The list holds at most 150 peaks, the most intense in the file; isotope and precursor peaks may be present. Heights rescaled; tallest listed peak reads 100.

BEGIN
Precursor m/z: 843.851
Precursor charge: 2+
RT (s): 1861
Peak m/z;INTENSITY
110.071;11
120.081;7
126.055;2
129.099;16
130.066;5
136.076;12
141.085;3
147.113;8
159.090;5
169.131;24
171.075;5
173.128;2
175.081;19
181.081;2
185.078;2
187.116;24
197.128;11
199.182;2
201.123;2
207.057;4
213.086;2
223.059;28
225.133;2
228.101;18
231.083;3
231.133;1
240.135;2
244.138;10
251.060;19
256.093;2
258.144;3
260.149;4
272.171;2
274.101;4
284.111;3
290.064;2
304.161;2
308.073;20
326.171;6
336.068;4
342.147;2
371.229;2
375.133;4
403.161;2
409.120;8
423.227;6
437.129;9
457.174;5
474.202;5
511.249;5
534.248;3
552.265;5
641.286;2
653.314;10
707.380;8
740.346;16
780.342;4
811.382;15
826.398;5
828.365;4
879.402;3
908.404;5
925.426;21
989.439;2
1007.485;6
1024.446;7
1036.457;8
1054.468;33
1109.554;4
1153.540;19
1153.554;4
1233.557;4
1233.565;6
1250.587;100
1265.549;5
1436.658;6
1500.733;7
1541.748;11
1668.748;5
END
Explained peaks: 120.081 = imm F, 147.113 = y1, 197.128 = internal-PV, 223.059 = a2, 258.144 = y2-H2O, 290.064 = b3-H2O, 308.073 = b3, 326.171 = internal-EPV, 336.068 = internal-C(+45.99)GE, 423.227 = y3, 511.249 = internal-PVENA, 552.265 = y4, 653.314 = y5, 740.346 = y6, 811.382 = y7, 908.404 = y8-NH3, 925.426 = y8, 1036.457 = y9-H2O, 1054.468 = y9, 1153.540 = y10, 1233.565 = y11-NH3, 1250.587 = y11, 1436.658 = y13
Interpretation: TC(+45.99)GEPVENASTEFEK, 0.99
Modified residues: methylthio (MMTS) blocking on C2
Elemental formula: C69H107N17O28S2
Monoisotopic mass: 1685.6913 Da
Intensity explained: 51%
Residues the ladder does not order: T1-C2, F13-E14

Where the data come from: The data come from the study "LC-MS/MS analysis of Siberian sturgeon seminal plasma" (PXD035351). Sample species: Acipenser baerii. Conditions of this sample: material: seminal plasma; treatment: LH-RH injection. Digestion protease: trypsin. MS used: Orbitrap Exploris 480.